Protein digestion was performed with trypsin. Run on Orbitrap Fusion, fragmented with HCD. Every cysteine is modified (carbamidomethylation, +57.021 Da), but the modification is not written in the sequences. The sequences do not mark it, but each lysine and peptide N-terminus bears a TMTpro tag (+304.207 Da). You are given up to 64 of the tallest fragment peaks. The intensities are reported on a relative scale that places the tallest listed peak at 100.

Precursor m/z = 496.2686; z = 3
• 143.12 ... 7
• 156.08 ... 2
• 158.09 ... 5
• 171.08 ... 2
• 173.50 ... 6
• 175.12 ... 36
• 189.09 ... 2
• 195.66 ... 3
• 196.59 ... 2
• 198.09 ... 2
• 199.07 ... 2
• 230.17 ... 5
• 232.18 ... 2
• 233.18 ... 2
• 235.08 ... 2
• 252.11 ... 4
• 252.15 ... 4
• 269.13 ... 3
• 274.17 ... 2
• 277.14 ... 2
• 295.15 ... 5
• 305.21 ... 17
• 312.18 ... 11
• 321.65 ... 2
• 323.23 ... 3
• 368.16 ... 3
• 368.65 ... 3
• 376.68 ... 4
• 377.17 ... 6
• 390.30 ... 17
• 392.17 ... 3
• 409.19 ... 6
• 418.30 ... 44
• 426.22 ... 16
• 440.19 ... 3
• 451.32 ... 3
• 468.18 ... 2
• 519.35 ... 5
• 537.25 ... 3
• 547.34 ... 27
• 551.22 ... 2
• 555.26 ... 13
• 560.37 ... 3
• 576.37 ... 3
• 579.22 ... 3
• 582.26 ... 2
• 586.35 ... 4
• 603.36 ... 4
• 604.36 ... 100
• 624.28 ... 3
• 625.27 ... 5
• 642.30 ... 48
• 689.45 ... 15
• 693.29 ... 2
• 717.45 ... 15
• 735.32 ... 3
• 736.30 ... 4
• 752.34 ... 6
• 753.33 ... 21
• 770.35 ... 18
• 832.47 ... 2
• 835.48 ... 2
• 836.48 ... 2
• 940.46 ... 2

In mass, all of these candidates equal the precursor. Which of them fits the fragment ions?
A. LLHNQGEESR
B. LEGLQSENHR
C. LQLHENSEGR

The answer is B.

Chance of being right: 0.99
Annotated peaks: {"y(1)": 175.12, "y(2)": 312.18, "y(3)": 426.22, "y(4)": 555.26, "y(5)": 642.30, "y(5)^2": 321.65, "y(6)": 770.35, "y(8)": 940.46, "b(1)": 418.30, "b(2)": 547.34, "b(3)": 604.36, "b(4)": 717.45, "y(1)-17": 158.09, "y(2)-17": 295.15, "y(3)-17": 409.19, "y(4)-18": 537.25, "y(4)-18^2": 269.13, "y(5)-18": 624.28, "y(5)-17": 625.27, "y(6)-18": 752.34, "y(6)-17": 753.33, "y(6)-18^2": 376.68, "y(6)-17^2": 377.17, "b(3)-18": 586.35, "a(1)": 390.30, "a(2)": 519.35, "a(3)": 576.37, "a(4)": 689.45, "int. NH": 252.11, "int. SENH": 468.18, "tag ion": 305.21}